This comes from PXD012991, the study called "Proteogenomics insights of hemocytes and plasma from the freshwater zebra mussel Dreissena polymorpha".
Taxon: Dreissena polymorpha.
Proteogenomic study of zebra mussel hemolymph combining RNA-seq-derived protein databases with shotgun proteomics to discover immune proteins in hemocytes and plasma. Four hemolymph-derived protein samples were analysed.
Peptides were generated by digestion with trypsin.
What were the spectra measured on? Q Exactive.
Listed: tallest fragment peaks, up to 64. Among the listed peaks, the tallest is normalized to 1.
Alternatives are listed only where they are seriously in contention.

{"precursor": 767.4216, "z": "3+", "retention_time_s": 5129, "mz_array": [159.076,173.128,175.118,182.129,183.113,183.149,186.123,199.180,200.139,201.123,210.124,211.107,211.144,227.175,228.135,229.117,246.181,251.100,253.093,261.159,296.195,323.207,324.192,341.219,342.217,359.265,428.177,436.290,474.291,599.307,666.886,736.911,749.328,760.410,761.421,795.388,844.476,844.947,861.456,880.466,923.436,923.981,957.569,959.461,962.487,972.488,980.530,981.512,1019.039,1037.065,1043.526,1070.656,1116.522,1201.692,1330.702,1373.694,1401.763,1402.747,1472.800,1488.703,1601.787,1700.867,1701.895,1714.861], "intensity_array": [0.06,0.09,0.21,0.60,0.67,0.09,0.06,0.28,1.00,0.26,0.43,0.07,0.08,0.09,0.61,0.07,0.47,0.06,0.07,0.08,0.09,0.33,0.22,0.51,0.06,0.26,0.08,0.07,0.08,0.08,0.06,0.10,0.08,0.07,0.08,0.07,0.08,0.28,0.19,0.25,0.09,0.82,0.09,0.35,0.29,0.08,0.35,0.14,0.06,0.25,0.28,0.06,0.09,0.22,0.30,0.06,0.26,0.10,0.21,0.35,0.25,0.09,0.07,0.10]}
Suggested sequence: QVLISASEAAEMILRVDDIVK
How sure: near certain, 99%
Modified residues: none
Formula: C100H174N26O33S
Monoisotopic mass: 2299.2457 Da
Precursor mass error: -1.2 ppm
Share of listed intensity explained: 67%
Bonds covered: 13 of 20
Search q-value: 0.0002
Protein: CCT-beta (DPMN_052626, A0A9D4CLM0)
Taxon: Dreissena polymorpha
Order not shown by the fragments: Q1-V2, S7-E8, A10-E11, L14-D17, V20-K21
Assignments:
- int(SA), 159.076
- int(IS-CO), 173.128
- int(IS-H2O), 183.113
- int(LI-CO), 199.180
- a2, 200.139
- int(IS), 201.123
- b2-H2O, 210.124
- b2-NH3, 211.107
- int(LI), 227.175
- b2, 228.135
- int(DI), 229.117
- y2, 246.181
- b3-H2O, 323.207
- b3-NH3, 324.192
- b3, 341.219
- y3, 359.265
- b4-H2O, 436.290
- y4, 474.291
- y13²⁺, 736.911
- parent-H2O³⁺, 761.421
- y15²⁺, 844.947
- y16²⁺, 880.466
- y17²⁺, 923.981
- y8, 957.569
- b18-H2O²⁺, 962.487
- y18²⁺, 980.530
- b19-H2O²⁺, 1019.039
- y19²⁺, 1037.065
- y9, 1070.656
- y10, 1201.692
- y12, 1401.763
- y13, 1472.800